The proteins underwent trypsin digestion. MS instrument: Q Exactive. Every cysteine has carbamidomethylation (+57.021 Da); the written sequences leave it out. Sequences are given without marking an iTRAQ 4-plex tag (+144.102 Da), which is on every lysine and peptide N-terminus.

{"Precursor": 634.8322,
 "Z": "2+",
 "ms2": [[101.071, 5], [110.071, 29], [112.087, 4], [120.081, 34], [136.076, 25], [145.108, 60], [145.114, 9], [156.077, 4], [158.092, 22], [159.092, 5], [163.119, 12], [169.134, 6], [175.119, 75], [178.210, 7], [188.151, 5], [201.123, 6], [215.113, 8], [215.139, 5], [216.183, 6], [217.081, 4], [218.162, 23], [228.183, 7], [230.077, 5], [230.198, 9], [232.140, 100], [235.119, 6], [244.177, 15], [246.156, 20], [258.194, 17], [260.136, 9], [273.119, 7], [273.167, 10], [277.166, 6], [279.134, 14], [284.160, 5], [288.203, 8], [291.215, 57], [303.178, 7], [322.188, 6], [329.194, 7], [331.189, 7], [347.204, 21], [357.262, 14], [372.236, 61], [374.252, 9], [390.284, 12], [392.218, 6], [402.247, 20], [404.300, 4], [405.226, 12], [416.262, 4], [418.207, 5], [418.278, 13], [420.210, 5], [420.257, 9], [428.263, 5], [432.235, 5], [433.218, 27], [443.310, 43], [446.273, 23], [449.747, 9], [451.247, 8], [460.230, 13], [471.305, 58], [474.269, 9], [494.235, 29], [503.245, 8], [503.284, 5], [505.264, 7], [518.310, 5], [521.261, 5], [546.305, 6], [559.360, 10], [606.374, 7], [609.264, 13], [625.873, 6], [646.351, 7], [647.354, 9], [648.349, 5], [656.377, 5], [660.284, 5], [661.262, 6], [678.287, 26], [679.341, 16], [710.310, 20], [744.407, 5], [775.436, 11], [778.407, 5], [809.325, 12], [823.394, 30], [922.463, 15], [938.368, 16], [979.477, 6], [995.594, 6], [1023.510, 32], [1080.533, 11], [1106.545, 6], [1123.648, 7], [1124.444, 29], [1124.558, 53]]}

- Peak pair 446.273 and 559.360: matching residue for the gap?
  The spacing of 113.087 matches leucine or isoleucine (L/I), whose residue mass is 113.084.

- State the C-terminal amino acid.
  Residue: arginine (R).

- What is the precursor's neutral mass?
  1267.650 Da, i.e. (m/z − 1.00728) × 2.

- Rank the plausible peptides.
  TTVLTDFDGR 0.99

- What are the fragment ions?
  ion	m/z
y1	175.119
y2	232.140
y4	494.235
y5	609.264
y6	710.310
y7	823.394
y8	922.463
y9	1023.510
b1	246.156
b2	347.204
b3	446.273
b4	559.360
b6	775.436
y1-NH3	158.092
y2-NH3	215.113
b2-H2O	329.194
b3-H2O	428.263
a1	218.162
a3	418.278
Imm-R-NH3	112.087
Imm-F	120.081
cleaved tag	145.108

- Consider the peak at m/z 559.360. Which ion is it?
  m/z: 559.360 | Ion: b4 | Description: the first 4 residues (TTVL), charge 1+